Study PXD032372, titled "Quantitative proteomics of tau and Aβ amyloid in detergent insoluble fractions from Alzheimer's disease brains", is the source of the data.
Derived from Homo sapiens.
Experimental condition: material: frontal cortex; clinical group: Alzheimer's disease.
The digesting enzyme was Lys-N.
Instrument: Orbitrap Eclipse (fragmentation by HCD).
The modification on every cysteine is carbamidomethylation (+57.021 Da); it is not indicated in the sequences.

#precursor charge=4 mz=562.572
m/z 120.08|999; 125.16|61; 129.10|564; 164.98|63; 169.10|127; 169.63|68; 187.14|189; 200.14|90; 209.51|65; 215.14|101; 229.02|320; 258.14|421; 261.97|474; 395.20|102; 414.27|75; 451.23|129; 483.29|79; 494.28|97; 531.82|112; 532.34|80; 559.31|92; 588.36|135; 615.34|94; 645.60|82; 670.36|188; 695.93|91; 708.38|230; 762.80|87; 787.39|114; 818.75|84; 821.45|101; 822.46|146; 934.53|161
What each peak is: 258.14 y3; 395.20 y4; 494.28 y5; 708.38 y7; 821.45 y8; 934.53 y9; 531.82 y10++; 588.36 y11++; 200.14 b2; 414.27 b4; 615.34 b6; 787.39 b8; 483.29 b5-H2O; 451.23 internal-DVVH
Putative peptide: KATISNDGATILKLLDVVHPAA
Confidence: 0.99
Close rivals: none in contention
Modifications: none
Theoretical neutral mass: 2246.2634 Da
Explained intensity: 33%
Backbone bonds with an ion: 12 of 21
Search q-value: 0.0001
Protein: T-complex protein 1 subunit eta (CCT7, Q99832)
Organism: Homo sapiens